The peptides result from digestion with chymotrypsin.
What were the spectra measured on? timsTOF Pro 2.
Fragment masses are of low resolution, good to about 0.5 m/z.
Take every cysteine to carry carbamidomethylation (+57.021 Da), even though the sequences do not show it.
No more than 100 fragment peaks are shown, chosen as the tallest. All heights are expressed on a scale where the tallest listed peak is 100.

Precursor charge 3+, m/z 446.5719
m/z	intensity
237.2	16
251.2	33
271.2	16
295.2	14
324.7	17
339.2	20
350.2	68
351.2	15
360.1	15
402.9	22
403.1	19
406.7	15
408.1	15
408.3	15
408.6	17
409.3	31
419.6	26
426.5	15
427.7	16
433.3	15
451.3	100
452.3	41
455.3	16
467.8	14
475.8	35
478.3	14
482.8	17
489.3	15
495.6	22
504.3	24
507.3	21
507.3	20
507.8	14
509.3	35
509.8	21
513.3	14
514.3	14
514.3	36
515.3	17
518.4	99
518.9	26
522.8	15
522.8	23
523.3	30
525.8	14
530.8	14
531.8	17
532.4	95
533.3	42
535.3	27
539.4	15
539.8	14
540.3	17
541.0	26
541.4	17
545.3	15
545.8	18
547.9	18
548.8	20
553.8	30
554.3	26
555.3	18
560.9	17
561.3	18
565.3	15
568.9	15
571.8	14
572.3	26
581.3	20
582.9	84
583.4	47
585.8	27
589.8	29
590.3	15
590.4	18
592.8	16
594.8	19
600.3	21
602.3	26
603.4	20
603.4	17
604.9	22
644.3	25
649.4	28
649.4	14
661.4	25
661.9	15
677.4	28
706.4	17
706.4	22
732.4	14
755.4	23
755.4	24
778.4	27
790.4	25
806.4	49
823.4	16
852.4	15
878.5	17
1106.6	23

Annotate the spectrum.
237.2 b2; 339.2 b6^2; 350.2 b3; 351.2 b3+i; 433.3 b4-H2O; 451.3 b4; 452.3 b4+i; 467.8 b8^2; 509.3 b9-H2O^2; 514.3 y5-H2O; 518.4 b9^2; 532.4 y5; 533.3 y5+i; 553.8 b10^2; 661.4 y6; 677.4 b6; 790.4 y7; 806.4 b7; 1106.6 b10

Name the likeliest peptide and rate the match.
1. VHLTPEEKTAVN: high

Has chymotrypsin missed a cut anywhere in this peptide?
Count: 1. Location: after L3.